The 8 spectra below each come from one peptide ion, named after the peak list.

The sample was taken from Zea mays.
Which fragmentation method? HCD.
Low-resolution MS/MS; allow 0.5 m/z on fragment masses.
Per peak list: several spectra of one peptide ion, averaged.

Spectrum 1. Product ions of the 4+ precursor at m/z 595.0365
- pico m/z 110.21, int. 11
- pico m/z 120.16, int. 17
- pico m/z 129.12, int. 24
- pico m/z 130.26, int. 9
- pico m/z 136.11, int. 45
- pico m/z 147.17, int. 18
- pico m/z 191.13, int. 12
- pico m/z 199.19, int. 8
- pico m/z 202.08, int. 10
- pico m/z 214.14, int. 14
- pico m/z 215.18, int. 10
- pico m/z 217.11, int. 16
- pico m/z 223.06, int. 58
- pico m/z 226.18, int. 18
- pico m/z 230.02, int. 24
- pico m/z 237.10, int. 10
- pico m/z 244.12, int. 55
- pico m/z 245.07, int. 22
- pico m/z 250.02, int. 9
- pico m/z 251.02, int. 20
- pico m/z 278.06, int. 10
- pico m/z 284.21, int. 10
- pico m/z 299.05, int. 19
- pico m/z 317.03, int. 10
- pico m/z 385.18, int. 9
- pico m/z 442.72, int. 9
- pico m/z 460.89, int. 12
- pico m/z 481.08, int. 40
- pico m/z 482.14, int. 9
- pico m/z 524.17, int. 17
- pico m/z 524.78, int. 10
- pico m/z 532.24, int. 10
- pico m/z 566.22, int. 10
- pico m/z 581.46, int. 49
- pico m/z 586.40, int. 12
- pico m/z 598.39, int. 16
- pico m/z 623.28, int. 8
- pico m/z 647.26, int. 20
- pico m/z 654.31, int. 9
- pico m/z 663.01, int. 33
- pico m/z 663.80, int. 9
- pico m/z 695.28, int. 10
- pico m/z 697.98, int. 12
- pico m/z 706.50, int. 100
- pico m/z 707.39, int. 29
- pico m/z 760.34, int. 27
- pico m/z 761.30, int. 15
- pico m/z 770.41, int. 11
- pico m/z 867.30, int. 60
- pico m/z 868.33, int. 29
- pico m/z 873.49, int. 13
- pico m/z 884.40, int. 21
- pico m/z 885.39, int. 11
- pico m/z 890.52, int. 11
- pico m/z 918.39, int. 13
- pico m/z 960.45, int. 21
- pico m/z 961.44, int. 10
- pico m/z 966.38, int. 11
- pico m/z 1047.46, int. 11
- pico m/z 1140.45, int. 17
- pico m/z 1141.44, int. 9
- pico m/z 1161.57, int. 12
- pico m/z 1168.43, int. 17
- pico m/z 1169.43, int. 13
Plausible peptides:
1. DEVHLTDGVSYNYNC[+57.0215]RPIPK - very high, 99%
Monoisotopic mass: 2376.1168 Da; Residues whose order the peaks leave open: D1-H4, L5-T6, D7-G8, C15-I18
Explained peaks:
| m/z | ion |
|---|---|
| 136.11 | imm. Y |
| 147.17 | y1 |
| 217.11 | a2 |
| 244.12 | y2 |
| 481.08 | b4 |
| 482.14 | b4 isotope |
| 524.17 | y8++ |
| 566.22 | a5 |
| 581.46 | y9++ |
| 663.01 | y10++ |
| 695.28 | b6 |
| 706.50 | y11++ |
| 770.41 | y6 |
| 867.30 | b8 |
| 868.33 | b8 isotope |
| 884.40 | y7 |
| 885.39 | y7 isotope |
| 966.38 | b9 |
| 1047.46 | y8 |
| 1161.57 | y9 |

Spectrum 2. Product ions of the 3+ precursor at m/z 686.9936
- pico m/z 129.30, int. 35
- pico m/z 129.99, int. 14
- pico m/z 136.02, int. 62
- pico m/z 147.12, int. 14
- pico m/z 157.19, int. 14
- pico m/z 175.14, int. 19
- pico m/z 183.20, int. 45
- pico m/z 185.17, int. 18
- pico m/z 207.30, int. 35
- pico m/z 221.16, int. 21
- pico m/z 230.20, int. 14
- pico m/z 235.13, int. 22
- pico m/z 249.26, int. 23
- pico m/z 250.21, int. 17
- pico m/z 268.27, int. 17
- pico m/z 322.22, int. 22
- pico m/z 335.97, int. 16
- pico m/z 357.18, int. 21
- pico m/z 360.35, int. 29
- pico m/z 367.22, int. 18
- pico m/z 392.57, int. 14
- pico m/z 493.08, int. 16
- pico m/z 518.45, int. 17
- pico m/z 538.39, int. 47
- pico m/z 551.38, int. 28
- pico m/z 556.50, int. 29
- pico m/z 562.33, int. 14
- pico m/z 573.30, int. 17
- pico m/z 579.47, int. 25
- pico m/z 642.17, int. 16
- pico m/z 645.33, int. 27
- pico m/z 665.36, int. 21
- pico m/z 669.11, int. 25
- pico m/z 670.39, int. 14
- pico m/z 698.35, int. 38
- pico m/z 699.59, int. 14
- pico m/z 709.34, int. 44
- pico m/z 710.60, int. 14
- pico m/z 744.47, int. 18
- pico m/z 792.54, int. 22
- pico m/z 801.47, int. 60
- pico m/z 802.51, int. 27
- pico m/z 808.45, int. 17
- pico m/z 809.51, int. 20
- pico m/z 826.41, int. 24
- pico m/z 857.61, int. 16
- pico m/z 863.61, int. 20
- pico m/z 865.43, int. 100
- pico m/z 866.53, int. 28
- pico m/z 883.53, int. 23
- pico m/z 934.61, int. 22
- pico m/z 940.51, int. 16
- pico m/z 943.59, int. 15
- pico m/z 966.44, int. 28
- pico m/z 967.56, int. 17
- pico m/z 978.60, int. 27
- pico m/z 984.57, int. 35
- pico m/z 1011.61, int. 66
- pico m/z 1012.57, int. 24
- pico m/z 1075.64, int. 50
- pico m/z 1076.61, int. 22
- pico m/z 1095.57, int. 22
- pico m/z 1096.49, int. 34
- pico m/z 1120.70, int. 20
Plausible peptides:
1. ALHGGN[+0.9840]FQGTPIGVSM[+15.9949]DNAR - very high, 98%
Monoisotopic mass: 2057.9589 Da; Protein match: Phenylalanine/tyrosine ammonia-lyase (PAL1, Q8VXG7); Residues whose order the peaks leave open: A1-L2, G4-N6, S15-D17, N18-A19
Explained peaks:
| m/z | ion |
|---|---|
| 157.19 | a2 or y1-H2O |
| 175.14 | y1 |
| 185.17 | b2 |
| 322.22 | b3 |
| 360.35 | y3 |
| 493.08 | b10++ |
| 538.39 | y10++ |
| 551.38 | b6 |
| 670.39 | a7 |
| 698.35 | b7 |
| 709.34 | y6 |
| 710.60 | b15-H2O++ |
| 808.45 | y7 |
| 809.51 | b8-NH3 |
| 826.41 | b8 |
| 865.43 | y8 |
| 883.53 | b9 |
| 978.60 | y9 |
| 984.57 | b10 |
| 1075.64 | y10 |
| 1076.61 | y10 isotope |

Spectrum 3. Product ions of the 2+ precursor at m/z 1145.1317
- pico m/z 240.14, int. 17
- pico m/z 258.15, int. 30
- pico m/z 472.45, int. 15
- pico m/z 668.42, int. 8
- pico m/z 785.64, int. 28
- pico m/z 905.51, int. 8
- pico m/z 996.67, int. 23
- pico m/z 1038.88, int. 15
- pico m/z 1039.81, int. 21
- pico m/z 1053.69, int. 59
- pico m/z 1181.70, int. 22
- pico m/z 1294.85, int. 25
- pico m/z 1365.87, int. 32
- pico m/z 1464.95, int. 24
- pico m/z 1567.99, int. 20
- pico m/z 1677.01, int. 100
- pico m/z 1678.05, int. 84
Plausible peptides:
1. EQIGGKPDVALQGPDGGVVAILR - high, 90%
Monoisotopic mass: 2288.2488 Da; Residues whose order the peaks leave open: E1-Q2, I3-K6, P7-D8, P14-V19, A20-R23
Explained peaks:
| m/z | ion |
|---|---|
| 240.14 | b2-H2O |
| 258.15 | b2 |
| 472.45 | y4 |
| 996.67 | y10 |
| 1053.69 | y11 |
| 1181.70 | y12 |
| 1294.85 | y13 |
| 1365.87 | y14 |
| 1464.95 | y15 |
| 1677.01 | y17 |
| 1678.05 | y17 isotope |

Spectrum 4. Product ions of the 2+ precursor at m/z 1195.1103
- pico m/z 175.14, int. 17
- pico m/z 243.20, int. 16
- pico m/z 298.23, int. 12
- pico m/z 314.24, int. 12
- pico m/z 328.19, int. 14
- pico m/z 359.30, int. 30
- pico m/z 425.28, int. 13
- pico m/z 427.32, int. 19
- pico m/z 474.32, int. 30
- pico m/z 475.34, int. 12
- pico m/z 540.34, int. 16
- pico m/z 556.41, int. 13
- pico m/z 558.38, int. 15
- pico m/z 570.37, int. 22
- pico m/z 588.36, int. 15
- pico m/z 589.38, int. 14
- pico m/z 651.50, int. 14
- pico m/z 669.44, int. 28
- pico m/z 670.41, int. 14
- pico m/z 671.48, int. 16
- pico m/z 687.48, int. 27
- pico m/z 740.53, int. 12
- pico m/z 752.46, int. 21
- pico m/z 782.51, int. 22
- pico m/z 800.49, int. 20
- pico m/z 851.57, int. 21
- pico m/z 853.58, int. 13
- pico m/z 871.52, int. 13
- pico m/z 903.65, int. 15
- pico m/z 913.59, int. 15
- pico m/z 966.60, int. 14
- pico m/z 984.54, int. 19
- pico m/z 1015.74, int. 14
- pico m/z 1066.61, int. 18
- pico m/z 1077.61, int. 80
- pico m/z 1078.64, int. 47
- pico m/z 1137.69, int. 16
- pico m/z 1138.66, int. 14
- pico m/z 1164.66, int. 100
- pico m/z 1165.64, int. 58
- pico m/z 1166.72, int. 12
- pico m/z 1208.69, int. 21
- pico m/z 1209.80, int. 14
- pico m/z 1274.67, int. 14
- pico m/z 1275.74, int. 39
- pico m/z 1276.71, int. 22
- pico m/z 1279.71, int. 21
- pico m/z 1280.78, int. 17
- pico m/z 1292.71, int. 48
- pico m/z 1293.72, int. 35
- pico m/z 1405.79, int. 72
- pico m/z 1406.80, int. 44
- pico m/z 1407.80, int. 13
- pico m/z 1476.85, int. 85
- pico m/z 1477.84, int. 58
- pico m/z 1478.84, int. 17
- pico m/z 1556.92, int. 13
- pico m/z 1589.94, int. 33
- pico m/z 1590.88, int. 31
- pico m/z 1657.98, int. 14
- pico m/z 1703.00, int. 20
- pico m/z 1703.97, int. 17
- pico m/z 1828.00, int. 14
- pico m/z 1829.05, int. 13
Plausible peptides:
1. EIEDTVLLALQSPEVYDDIAR - very high, 99%
Monoisotopic mass: 2388.2060 Da; Residues whose order the peaks leave open: E1-I2, E3-T5, P13-E14, I19-A20
Explained peaks:
| m/z | ion |
|---|---|
| 175.14 | y1 |
| 243.20 | b2 |
| 359.30 | y3 |
| 474.32 | y4 |
| 475.34 | y4 isotope |
| 570.37 | b5-H2O |
| 588.36 | b5 |
| 589.38 | y5 |
| 669.44 | b6-H2O |
| 670.41 | b6-H2O isotope |
| 687.48 | b6 |
| 752.46 | y6 |
| 782.51 | b7-H2O |
| 800.49 | b7 |
| 851.57 | y7 |
| 913.59 | b8 |
| 966.60 | b9-H2O |
| 984.54 | b9 |
| 1077.61 | y9 |
| 1078.64 | y9 isotope |
| 1164.66 | y10 |
| 1165.64 | y10 isotope |
| 1208.69 | b11-NH3 |
| 1209.80 | b11-NH3 isotope |
| 1274.67 | y11-H2O |
| 1292.71 | y11 |
| 1293.72 | y11 isotope |
| 1405.79 | y12 |
| 1406.80 | y12 isotope |
| 1476.85 | y13 |
| 1477.84 | y13 isotope |
| 1589.94 | y14 |
| 1590.88 | y14 isotope |
| 1703.00 | y15 |
| 1703.97 | y15 isotope |

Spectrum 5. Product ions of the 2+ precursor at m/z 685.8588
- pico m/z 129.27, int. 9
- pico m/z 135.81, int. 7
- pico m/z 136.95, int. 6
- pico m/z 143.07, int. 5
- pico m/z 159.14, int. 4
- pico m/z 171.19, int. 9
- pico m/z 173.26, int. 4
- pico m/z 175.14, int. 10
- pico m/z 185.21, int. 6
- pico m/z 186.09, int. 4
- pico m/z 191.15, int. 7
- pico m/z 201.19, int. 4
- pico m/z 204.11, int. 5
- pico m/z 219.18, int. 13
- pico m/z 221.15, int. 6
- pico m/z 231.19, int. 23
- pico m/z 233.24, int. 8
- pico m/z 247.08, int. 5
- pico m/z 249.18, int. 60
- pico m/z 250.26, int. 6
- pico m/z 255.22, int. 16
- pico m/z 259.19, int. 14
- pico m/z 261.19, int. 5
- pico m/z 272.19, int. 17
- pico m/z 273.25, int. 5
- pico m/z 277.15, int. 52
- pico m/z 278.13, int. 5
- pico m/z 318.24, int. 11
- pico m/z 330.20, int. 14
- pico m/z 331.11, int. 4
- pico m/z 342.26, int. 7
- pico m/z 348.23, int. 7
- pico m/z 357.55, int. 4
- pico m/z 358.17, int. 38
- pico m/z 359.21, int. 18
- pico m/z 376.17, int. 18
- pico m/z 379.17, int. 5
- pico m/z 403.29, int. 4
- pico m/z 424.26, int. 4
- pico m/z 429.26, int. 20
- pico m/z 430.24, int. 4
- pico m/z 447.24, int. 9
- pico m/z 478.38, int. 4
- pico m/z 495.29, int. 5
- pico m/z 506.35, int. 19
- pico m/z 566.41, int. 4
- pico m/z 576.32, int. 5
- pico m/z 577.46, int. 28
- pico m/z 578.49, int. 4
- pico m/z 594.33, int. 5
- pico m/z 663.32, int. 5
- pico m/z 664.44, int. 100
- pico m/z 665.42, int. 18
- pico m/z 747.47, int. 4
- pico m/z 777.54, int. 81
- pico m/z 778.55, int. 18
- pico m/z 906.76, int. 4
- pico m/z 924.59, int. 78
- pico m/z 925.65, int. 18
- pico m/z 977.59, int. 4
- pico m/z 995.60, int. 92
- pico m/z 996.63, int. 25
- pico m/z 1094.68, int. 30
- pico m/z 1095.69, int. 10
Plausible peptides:
1. EFVAFLSAFSPR - very high, 99%
Monoisotopic mass: 1369.7030 Da; Residues whose order the peaks leave open: E1-F2, F9-S10
Explained peaks:
| m/z | ion |
|---|---|
| 175.14 | y1 |
| 249.18 | a2 |
| 255.22 | y2-NH3 |
| 259.19 | b2-H2O |
| 272.19 | y2 |
| 277.15 | b2 |
| 342.26 | y3-NH3 |
| 348.23 | a3 |
| 358.17 | b3-H2O |
| 376.17 | b3 |
| 429.26 | b4-H2O |
| 447.24 | b4 |
| 506.35 | y4 |
| 566.41 | a5 |
| 576.32 | b5-H2O |
| 577.46 | y5 |
| 578.49 | y5 isotope |
| 594.33 | b5 |
| 664.44 | y6 |
| 665.42 | y6 isotope |
| 777.54 | y7 |
| 778.55 | y7 isotope |
| 924.59 | y8 |
| 925.65 | y8 isotope |
| 977.59 | y9-H2O |
| 995.60 | y9 |
| 996.63 | y9 isotope |
| 1094.68 | y10 |
| 1095.69 | y10 isotope |

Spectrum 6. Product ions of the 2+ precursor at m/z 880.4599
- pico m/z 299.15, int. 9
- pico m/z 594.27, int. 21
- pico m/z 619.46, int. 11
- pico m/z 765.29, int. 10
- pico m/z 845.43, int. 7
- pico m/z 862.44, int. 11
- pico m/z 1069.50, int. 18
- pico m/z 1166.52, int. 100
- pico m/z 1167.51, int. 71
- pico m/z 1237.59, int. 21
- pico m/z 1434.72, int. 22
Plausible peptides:
1. APASPVAPPAHPTYDLR - high, 90%
Monoisotopic mass: 1758.9053 Da; Residues whose order the peaks leave open: P2-V6, P9-R17
Explained peaks:
| m/z | ion |
|---|---|
| 299.15 | a4 |
| 594.27 | b7 |
| 619.46 | y11++ |
| 845.43 | y16++ |
| 1069.50 | y9 |
| 1166.52 | y10 |
| 1167.51 | y10 isotope |
| 1237.59 | y11 |

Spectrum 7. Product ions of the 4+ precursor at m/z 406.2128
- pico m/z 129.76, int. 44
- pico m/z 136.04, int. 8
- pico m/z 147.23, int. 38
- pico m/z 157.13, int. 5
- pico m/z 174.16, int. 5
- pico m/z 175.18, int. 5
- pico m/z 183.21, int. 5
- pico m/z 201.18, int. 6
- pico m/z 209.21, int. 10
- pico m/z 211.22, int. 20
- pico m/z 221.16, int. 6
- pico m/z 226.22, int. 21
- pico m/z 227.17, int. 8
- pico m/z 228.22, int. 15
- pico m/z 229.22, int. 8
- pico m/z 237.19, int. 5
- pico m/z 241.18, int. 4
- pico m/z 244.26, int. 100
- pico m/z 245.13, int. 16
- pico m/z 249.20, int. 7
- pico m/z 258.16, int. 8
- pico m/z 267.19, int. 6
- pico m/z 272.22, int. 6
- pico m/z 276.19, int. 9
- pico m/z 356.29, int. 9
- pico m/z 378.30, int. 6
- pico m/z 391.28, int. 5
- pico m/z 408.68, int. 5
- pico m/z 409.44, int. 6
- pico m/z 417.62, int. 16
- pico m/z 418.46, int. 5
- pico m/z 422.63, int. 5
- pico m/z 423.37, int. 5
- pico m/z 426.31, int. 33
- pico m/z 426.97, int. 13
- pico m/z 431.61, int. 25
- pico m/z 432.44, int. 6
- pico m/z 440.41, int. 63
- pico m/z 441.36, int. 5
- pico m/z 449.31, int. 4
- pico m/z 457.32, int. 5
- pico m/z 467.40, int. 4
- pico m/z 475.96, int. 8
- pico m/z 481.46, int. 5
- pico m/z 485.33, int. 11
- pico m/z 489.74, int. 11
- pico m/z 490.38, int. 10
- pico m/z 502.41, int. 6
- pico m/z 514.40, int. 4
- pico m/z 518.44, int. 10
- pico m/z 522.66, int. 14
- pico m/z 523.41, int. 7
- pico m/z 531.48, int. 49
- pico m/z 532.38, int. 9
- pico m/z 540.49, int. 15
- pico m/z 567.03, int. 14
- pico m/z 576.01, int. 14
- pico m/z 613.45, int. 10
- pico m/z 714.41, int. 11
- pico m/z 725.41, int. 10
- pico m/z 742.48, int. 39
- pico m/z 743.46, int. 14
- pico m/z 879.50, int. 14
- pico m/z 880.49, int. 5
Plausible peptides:
1. ARQEQEHVTALDPK - very high, 99%
Monoisotopic mass: 1620.8220 Da; Residues whose order the peaks leave open: A1-R2, L11-D12
Explained peaks:
| m/z | ion |
|---|---|
| 147.23 | y1 |
| 211.22 | b2-NH3 |
| 226.22 | y2-H2O |
| 228.22 | b2 |
| 244.26 | y2 |
| 272.22 | y5++ |
| 356.29 | b3 |
| 440.41 | b7++ |
| 457.32 | a4 |
| 467.40 | b4-H2O |
| 485.33 | b4 |
| 489.74 | b8++ |
| 531.48 | b9-H2O++ |
| 540.49 | b9++ |
| 567.03 | b10-H2O++ |
| 576.01 | b10++ |
| 613.45 | b5 |
| 714.41 | a6 |
| 725.41 | b6-NH3 |
| 742.48 | b6 |
| 879.50 | b7 |

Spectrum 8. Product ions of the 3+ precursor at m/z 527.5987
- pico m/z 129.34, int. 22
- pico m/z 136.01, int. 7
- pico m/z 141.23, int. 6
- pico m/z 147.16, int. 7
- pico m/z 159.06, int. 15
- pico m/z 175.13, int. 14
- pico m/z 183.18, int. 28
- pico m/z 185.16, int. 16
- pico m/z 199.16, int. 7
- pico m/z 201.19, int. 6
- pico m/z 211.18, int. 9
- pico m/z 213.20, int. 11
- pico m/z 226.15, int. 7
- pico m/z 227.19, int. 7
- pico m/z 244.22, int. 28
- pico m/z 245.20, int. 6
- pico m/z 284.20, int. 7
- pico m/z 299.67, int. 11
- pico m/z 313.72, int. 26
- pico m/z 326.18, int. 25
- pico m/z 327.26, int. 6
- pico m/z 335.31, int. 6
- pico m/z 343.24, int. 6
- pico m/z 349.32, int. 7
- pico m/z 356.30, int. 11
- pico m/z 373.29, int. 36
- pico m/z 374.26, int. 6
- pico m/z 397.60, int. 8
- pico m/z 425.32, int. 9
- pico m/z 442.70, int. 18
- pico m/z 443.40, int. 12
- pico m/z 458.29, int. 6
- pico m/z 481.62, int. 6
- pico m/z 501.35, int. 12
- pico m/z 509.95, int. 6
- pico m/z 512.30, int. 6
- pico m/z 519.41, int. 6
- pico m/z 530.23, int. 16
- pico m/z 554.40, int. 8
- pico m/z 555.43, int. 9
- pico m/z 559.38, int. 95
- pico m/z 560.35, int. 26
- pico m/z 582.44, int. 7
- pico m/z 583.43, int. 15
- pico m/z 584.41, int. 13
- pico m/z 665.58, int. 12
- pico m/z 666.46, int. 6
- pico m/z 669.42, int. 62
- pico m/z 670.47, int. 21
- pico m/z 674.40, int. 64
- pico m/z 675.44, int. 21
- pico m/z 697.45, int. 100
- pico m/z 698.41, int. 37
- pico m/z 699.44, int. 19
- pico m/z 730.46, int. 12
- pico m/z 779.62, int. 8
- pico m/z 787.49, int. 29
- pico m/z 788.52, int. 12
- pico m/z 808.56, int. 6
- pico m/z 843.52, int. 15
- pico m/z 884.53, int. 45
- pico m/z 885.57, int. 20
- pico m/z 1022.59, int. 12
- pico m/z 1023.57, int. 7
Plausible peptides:
1. DREGAPAPLDWPTR - very high, 99%
Monoisotopic mass: 1579.7743 Da; Residues whose order the peaks leave open: D1-E3, A5-P6, P12-T13
Explained peaks:
| m/z | ion |
|---|---|
| 159.06 | imm. W |
| 175.13 | y1 |
| 201.19 | b3++ |
| 244.22 | a2 |
| 313.72 | b6++ |
| 349.32 | b7++ |
| 356.30 | y3-NH3 |
| 373.29 | y3 |
| 374.26 | y3 isotope |
| 442.70 | y7++ |
| 458.29 | b4 |
| 501.35 | a5 |
| 559.38 | y4 |
| 560.35 | y4 isotope |
| 674.40 | y5 |
| 675.44 | y5 isotope |
| 697.45 | b7 |
| 698.41 | b7 isotope |
| 787.49 | y6 |
| 788.52 | y6 isotope |
| 884.53 | y7 |
| 885.57 | y7 isotope |
| 1022.59 | b10 |
| 1023.57 | b10 isotope |